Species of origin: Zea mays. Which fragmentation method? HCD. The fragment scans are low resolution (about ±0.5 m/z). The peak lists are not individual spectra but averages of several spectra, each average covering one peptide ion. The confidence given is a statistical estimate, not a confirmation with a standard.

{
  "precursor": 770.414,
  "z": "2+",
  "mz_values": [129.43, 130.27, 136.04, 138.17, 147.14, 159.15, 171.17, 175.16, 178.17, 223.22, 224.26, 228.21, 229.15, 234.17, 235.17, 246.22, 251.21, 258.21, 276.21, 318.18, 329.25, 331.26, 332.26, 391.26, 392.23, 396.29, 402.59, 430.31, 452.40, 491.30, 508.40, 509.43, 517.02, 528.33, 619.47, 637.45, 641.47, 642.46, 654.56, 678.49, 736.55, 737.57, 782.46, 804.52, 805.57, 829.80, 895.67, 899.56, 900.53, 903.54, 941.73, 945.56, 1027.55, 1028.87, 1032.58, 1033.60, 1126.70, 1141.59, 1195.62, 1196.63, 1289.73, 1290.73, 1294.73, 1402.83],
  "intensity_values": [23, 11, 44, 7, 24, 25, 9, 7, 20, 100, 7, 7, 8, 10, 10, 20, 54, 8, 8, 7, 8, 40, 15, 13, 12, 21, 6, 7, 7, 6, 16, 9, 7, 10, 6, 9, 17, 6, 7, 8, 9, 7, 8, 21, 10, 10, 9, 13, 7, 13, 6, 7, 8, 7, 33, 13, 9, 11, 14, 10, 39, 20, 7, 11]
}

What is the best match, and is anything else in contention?
HIYNLYVEYVVK (almost certain)

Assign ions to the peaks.
ion	m/z
y1 +K	147.14
y2 +V	246.22
y4 +YV	508.40
y5 +E	637.45
y6 +V	736.55
y7 +Y	899.56
y9 +NL	1126.70
y10 +Y	1289.73
y11 +I	1402.83
b2 +HI	251.21
b4 +YN	528.33
b5 +L	641.47
b6 +Y	804.52
b7 +V	903.54
b7 2+	452.40
b8 +E	1032.58
b8 2+	517.02
b9 +Y	1195.62
b10 +V	1294.73
y2-H2O	228.21
y2-NH3	229.15
y4-NH3	491.30
y5-H2O	619.47
b2-NH3	234.17
b3-H2O	396.29
a2	223.22
Y immonium	136.04
b5 iso1	642.46
b6 iso1	805.57
y7 iso1	900.53
b8 iso1	1033.60
b9 iso1	1196.63
y10 iso1	1290.73

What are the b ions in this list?
b2, b4, b5, b6, b7, b8, b9 and b10.

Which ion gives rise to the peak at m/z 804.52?
Identity of m/z 804.52: b6 - the first 6 residues (HIYNLY), charge 1+.

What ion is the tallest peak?
That peak, m/z 223.22, is a2: the first 2 residues (HI), charge 1+, minus CO.

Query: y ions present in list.
y1, y2, y4, y5, y6, y7, y9, y10 and y11.